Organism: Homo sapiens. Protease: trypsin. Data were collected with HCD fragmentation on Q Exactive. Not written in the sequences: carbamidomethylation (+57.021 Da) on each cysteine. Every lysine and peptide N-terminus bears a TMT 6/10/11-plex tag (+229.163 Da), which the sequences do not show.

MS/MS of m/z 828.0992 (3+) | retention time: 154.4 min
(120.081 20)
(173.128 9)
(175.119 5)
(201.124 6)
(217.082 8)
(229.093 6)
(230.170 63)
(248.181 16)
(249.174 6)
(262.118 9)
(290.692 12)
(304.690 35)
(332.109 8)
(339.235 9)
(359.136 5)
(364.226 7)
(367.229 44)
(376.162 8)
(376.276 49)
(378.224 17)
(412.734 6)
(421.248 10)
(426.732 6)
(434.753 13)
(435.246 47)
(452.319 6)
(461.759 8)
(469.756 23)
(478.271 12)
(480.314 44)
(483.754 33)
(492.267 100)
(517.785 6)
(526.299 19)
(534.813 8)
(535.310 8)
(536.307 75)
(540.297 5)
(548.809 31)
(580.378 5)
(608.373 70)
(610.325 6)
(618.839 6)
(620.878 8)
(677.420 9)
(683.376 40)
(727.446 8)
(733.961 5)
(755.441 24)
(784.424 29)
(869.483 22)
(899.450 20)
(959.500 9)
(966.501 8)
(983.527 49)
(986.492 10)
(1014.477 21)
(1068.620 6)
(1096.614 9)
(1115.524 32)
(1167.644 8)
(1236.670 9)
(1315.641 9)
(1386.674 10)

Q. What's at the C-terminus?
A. K = lysine.

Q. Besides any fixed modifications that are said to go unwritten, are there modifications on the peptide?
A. Negative.

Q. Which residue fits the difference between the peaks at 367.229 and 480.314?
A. Difference 113.085, in line with leucine or isoleucine (L/I) (residue mass 113.084).

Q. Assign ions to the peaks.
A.
376.276: y1 +K
536.307: y2 +C
683.376: y3 +F
784.424: y4 +T
899.450: y5 +D
1014.477: y6 +D
1115.524: y7 +T
1315.641: y9 +SI
1386.674: y10 +A
367.229: b1 +H
480.314: b2 +L
608.373: b3 +Q
304.690: b3^2
755.441: b4 +F
378.224: b4^2
869.483: b5 +N
435.246: b5^2
983.527: b6 +N
492.267: b6^2
1096.614: b7 +I
548.809: b7^2
1167.644: b8 +A
426.732: b5-17^2
966.501: b6-17
483.754: b6-17^2
540.297: b7-17^2
1236.670: b9-18
618.839: b9-18^2
339.235: a1
452.319: a2
580.378: a3
727.446: a4
1068.620: a7
173.128: int. SI-28
201.124: int. SI
217.082: int. TD
229.093: int. NN
262.118: int. FN
332.109: int. TDD
376.162: int. FNN
120.081: F immonium
230.170: cleaved tag

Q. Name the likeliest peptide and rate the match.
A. HLQFNNIASITDDTFCK [0.99]

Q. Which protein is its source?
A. Mimecan (OGN, P20774), residues 240 to 256.

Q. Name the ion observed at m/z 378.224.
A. m/z 378.224 is b4^2: the first 4 residues (HLQF), charge 2+.